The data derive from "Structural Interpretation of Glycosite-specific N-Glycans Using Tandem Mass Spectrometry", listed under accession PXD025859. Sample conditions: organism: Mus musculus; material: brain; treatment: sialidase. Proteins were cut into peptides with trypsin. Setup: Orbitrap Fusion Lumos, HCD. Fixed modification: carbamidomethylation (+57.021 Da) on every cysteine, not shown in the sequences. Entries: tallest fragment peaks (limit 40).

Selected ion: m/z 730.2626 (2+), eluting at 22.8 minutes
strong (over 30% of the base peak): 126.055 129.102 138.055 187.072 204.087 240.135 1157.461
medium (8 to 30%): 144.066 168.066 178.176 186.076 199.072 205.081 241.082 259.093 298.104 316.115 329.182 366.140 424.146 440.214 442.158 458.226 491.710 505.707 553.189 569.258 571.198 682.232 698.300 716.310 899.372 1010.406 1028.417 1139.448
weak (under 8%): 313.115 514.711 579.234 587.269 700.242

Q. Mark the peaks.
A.
ion	m/z
y2-H2O	187.07
y2	205.08
b2-H2O	240.14
y3-H2O	316.12
b3	329.18
b4-H2O	440.21
b4	458.23
b10-H3PO4++	514.71
b5-H2O	569.26
b11-H3PO4++	579.23
b5	587.27
b6-H2O	698.30
b6	716.31
b9-H3PO4	899.37
b10-H3PO4	1028.42
b11-H3PO4	1157.46

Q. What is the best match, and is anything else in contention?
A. EKAEEEGGS(+79.97)EEEG - 0.99

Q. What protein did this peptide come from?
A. Neurofilament medium polypeptide (Nefm, P08553, Mus musculus), residues 707 to 719.

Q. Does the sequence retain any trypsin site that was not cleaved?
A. 1; cleavage was missed after K2.

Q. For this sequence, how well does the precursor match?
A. The m/z should be 730.2590 in theory, so the error is +4.9 ppm.

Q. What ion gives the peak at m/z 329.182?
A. m/z 329.182, ion b3, the first 3 residues (EKA), charge 1+.